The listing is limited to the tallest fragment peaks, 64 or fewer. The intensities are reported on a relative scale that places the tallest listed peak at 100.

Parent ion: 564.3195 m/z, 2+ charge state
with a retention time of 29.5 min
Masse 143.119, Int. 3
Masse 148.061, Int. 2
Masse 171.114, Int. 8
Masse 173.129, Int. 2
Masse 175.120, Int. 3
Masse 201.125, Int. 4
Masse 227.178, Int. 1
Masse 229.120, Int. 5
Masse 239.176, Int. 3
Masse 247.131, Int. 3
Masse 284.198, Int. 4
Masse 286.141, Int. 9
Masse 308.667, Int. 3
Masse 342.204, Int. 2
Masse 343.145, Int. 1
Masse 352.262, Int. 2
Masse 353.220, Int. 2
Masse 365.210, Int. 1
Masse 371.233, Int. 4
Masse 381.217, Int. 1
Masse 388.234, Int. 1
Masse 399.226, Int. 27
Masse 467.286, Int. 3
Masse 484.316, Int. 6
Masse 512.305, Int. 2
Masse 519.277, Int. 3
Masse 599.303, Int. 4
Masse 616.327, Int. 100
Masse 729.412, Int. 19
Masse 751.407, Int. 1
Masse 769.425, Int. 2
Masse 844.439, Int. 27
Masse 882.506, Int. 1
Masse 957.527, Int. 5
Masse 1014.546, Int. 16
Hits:
1) LGLDIPMNVR, probability 99%
Chemical formula: C49H86N14O14S
Calculated mass: 1126.6169 Da
Precursor mass error: +6.7 ppm
Protein's organism: Acididesulfobacillus acetoxydans
Stretches of unproven order: N8-V9
Annotated peaks:
Masse 143.119, Int. 3 = a2
Masse 148.061, Int. 2 = ?
Masse 171.114, Int. 8 = b2
Masse 173.129, Int. 2 = ?
Masse 175.120, Int. 3 = y1
Masse 201.125, Int. 4 = int. LD-CO
Masse 227.178, Int. 1 = ?
Masse 229.120, Int. 5 = int. LD
Masse 239.176, Int. 3 = ?
Masse 247.131, Int. 3 = ?
Masse 284.198, Int. 4 = b3
Masse 286.141, Int. 9 = int. GLD
Masse 308.667, Int. 3 = y5++
Masse 342.204, Int. 2 = int. LDI
Masse 343.145, Int. 1 = int. PMN
Masse 352.262, Int. 2 = ?
Masse 353.220, Int. 2 = ?
Masse 365.210, Int. 1 = y6++
Masse 371.233, Int. 4 = a4
Masse 381.217, Int. 1 = b4-H2O
Masse 388.234, Int. 1 = y3
Masse 399.226, Int. 27 = b4
Masse 467.286, Int. 3 = ?
Masse 484.316, Int. 6 = ?
Masse 512.305, Int. 2 = ?
Masse 519.277, Int. 3 = y4
Masse 599.303, Int. 4 = y5-NH3
Masse 616.327, Int. 100 = y5
Masse 729.412, Int. 19 = y6
Masse 751.407, Int. 1 = ?
Masse 769.425, Int. 2 = ?
Masse 844.439, Int. 27 = y7
Masse 882.506, Int. 1 = ?
Masse 957.527, Int. 5 = y8
Masse 1014.546, Int. 16 = y9

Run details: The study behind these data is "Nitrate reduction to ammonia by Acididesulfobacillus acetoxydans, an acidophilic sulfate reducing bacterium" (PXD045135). The sample material stems from Acididesulfobacillus acetoxydans. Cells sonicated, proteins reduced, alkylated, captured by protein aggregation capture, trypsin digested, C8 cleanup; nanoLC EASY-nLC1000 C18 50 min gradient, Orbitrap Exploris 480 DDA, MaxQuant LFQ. Experimental condition: strain: DSM 29876; material: cells; medium: anoxic basal medium with glycerol and yeast extract; time: mid-exponential phase; treatment: sulfate as electron acceptor (20 mM sulfate). Cleavage enzyme: trypsin. Instrument: Orbitrap Exploris 480 (fragmentation by HCD).